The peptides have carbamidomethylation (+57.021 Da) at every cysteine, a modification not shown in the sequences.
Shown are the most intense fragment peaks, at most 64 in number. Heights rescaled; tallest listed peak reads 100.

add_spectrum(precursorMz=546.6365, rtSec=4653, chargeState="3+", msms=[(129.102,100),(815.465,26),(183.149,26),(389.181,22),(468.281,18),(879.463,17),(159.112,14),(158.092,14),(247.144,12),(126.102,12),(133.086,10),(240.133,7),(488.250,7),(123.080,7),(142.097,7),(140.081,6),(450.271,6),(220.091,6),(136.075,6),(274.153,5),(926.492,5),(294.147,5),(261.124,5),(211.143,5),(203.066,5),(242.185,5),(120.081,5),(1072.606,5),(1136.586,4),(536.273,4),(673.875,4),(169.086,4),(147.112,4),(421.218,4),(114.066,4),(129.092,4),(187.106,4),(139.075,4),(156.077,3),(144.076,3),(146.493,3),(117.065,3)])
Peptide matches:
1. KYPIKEPFVELM(ox)K | 90%
Mods: oxidation on M12
Chemical formula: C78H124N16O20S
Calculated monoisotopic mass: 1636.8899 Da
Backbone bonds with an ion: 5 of 12
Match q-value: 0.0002
From protein: Peptidase M16C associated domain-containing protein (CHLRE_01g020918v5, A0A2K3E651)
Protein positions: 161-173
Organism: Chlamydomonas reinhardtii
Order taken from the database: K1-Y2, P3-E6, P7-V9, E10-L11
Interpreted peaks:
mz,ion
120.081,F immonium
129.102,y1-H2O
136.075,Y immonium
147.112,y1
274.153,b2-H2O
294.147,y2
536.273,y4
673.875,y11^2
815.465,y7-CH4SO
879.463,y7
1072.606,y9-CH4SO

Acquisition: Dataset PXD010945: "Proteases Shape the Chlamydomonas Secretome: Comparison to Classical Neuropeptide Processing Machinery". The sample is from Chlamydomonas reinhardtii. Recorded for this sample: material: soluble secretome of mating gametes; extract: SDS-PAGE gel slice, tryptic digest. Digested with trypsin. These spectra were measured on Orbitrap Fusion.